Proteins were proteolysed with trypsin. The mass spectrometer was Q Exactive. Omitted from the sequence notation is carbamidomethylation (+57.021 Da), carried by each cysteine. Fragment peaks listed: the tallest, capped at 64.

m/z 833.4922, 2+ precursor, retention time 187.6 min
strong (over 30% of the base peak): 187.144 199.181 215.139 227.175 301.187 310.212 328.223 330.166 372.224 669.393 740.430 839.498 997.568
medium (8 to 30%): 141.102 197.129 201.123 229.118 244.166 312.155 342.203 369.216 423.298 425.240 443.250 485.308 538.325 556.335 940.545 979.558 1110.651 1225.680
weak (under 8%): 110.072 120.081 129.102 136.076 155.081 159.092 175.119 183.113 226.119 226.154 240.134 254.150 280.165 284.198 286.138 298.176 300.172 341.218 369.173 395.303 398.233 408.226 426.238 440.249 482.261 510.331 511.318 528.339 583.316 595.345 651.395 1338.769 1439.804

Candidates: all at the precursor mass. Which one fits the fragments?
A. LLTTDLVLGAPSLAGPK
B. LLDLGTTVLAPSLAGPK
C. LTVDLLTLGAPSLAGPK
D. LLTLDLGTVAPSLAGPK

LLTLDLGTVAPSLAGPK, labeled D. The matched b and y ions number 10 for A, 9 for B, 7 for C and 16 for D.

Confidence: 99%
Assignments: 129.10 (y(1)-H2O), 155.08 (GP internal), 183.11 (TV-H2O internal), 187.14 (LT-CO internal), 197.13 (LT-H2O internal), 199.18 (a(2)), 201.12 (TV internal), 215.14 (LT internal), 226.12 (AGP internal), 226.15 (y(2)-H2O), 227.18 (b(2)), 229.12 (LD internal), 244.17 (y(2)), 280.17 (PSL-H2O internal), 286.14 (DLG internal), 298.18 (PSL internal), 301.19 (y(3)), 310.21 (b(3)-H2O), 312.16 (TLD-H2O internal), 328.22 (b(3)), 330.17 (TLD internal), 342.20 (LDL internal), 369.22 (TVAP internal), 372.22 (y(4)), 423.30 (b(4)-H2O), 426.24 (PSLAG internal), 443.25 (LTLD internal), 485.31 (y(5)), 528.34 (a(5)), 538.33 (b(5)-H2O), 556.34 (b(5)), 669.39 (y(7)), 740.43 (y(8)), 839.50 (y(9)), 940.55 (y(10)), 979.56 (y(11)-H2O), 997.57 (y(11)), 1110.65 (y(12)), 1225.68 (y(13)), 1338.77 (y(14)), 1439.80 (y(15))